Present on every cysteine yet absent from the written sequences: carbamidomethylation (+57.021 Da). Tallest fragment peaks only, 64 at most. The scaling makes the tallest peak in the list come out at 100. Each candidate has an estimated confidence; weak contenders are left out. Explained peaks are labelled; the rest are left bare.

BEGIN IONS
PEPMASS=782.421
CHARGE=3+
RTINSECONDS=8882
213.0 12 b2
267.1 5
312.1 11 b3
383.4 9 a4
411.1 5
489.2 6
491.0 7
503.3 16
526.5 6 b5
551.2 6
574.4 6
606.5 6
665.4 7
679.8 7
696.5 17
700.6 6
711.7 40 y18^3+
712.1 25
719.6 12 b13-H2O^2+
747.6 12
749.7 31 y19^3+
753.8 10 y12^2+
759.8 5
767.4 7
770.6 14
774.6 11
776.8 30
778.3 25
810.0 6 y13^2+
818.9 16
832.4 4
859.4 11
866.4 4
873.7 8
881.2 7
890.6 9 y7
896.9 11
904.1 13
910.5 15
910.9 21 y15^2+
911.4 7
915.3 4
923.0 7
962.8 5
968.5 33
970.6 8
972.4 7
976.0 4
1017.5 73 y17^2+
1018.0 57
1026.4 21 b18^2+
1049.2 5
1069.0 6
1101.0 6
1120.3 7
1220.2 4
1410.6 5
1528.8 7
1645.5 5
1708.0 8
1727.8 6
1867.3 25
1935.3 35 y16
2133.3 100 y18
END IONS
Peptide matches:
1) VLVVDNSLLNCIDPVREDFK (prob. 0.99)
Mods: only the fixed ones
Formula: C103H169N27O33S
Calculated monoisotopic mass: 2344.2097 Da
Explained intensity: 43%
Backbone bonds with an ion: 9 of 19
From protein: Benzoate-CoA ligase (bclA, A0A975BKL5)
Order taken from the database: N6-S7, L9-D13, P14-D18, F19-K20

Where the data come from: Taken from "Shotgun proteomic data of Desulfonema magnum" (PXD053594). Taxon: Desulfonema magnum str. Montpellier. The study asks how the sulfate-reducing Desulfobacteraceae family achieves its broad substrate range, using proteogenomics of six representative species grown on many substrates. This dataset holds shotgun proteomes of Desulfonema magnum cells grown with different single organic substrates (aliphatic acids and aromatic compounds), one run per substrate here. Sample conditions: material: cells; medium: 4-hydroxybenzoate; extract: whole-cell lysate, in-solution tryptic digest (shotgun). The digestion used trypsin. The mass spectrometer used for acquisition was Bruker Daltonics amaZon series. Fragment tolerance: 0.5 m/z.